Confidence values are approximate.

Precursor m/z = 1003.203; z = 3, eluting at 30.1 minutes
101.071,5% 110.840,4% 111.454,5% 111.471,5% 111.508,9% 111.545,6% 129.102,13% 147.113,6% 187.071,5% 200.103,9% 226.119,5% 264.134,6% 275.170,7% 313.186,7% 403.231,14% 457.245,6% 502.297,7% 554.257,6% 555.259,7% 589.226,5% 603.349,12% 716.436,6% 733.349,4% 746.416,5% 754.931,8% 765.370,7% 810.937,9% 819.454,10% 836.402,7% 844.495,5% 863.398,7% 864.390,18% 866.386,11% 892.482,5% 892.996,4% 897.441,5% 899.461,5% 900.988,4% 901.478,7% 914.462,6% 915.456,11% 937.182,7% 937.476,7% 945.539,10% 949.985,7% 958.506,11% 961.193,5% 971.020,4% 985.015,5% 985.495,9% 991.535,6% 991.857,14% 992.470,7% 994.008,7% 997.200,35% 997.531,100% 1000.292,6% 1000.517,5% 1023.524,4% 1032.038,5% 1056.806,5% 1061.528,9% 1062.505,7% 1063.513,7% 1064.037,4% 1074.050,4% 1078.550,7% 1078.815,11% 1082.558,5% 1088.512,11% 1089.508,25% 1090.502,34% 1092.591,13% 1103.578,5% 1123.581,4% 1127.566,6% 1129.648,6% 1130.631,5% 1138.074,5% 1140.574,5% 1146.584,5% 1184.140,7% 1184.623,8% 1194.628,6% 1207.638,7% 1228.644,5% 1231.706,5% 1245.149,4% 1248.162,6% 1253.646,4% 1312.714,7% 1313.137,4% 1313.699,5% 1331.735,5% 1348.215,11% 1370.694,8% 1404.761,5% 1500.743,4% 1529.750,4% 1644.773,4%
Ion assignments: 147.113 (y1 +K), 275.170 (y3 +GA), 403.231 (y5 +GA), 502.297 (y6 +V), 603.349 (y7 +T), 716.436 (y8 +I), 844.495 (y9 +Q), 945.539 (y10 +T), 1092.591 (y11 +F), 1207.638 (y12 +D), 1370.694 (y13 +Y), 985.495 (y18^2), 1063.513 (y19^2 +R), 1127.566 (y20^2 +K), 1184.140 (y21^2 +L), 1248.162 (y22^2 +K), 1348.215 (y24^2 +AE), 1404.761 (y25^2 +I), 200.103 (b2 +QA), 313.186 (b3 +I), 754.931 (b13^2), 819.454 (b14^2 +E), 900.988 (b15^2 +Y), 958.506 (b16^2 +D), 1032.038 (b17^2 +F), 1082.558 (b18^2 +T), 1146.584 (b19^2 +Q), 1253.646 (b21^2 +IT), 129.102 (y1-H2O), 746.416 (b13-NH3^2), 810.937 (b14-NH3^2), 892.482 (b15-NH3^2), 949.985 (b16-NH3^2), 1023.524 (b17-NH3^2), 1074.050 (b18-NH3^2), 1138.074 (b19-NH3^2), 1194.628 (b20-NH3^2), 1245.149 (b21-NH3^2), 101.071 (a1), 997.200 (p-H2O^3), 997.531 (p-NH3^3)
Candidate: QAIAEKLKRENNLEYDFTQITVGAGAK (0.98)
Molecular formula: C132H215N37O43
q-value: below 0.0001
Source protein: Aminotransferase (Amuc_1589, B2ULM2)
Position in protein: 75-101
Precursor neutral mass: 3006.587 Da
Residues the ladder does not order: Q1-A2, A4-E5, E10-L13, G23-A24, G25-A26

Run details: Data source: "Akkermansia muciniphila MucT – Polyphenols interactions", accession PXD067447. The sample was taken from Akkermansia muciniphila ATCC BAA-835. Experimental condition: strain: MucT (ATCC BAA-835); material: cells; medium: basal medium; treatment: vehicle control; time: 12 h. Digestion: trypsin. MS instrument: Orbitrap Exploris 480 | fragmentation: HCD.